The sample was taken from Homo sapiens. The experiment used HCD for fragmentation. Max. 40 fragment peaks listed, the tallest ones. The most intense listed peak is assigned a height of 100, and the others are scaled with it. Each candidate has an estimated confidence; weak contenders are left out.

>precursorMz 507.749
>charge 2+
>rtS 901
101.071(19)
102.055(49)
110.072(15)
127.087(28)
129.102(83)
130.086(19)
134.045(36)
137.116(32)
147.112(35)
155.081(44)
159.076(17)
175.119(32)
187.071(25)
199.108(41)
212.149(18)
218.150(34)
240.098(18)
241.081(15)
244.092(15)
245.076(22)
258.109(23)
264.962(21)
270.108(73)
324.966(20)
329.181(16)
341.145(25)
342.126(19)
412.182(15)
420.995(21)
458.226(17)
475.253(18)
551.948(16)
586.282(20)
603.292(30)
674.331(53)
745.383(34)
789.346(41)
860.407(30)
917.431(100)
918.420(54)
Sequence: PGDAAQQEAK
Conf.: 0.99
Modified residues: none | Molecular formula: C41H67N13O17 | Calculated monoisotopic mass: 1013.4778 Da | Explained intensity: 61% | Source protein: Programmed cell death protein 5 (PDCD5, O14737) | Protein positions: 24-33 | Organism: Homo sapiens | Precursor neutral mass: 1013.483 Da | Stretches of unproven order: Q7-E8
Identified fragments:
- 917.431: y(9)
- 129.102: y(1)-H2O
- 270.108: b(3)
- 102.055: Imm-E
- 155.081: b(2)
- 147.112: y(1)
- 218.150: y(2)
- 745.383: y(7)
- 860.407: y(8)
- 127.087: a(2)
- 187.071: internal DA
- 341.145: b(4)
- 258.109: internal QE
- 586.282: y(5)-NH3
- 130.086: y(1)-NH3
- 101.071: Imm-Q
- 475.253: y(4)
- 240.098: internal QE-H2O
- 458.226: y(4)-NH3
- 159.076: internal DA-CO
- 329.181: y(3)-H2O
- 244.092: internal GDA
- 412.182: b(5)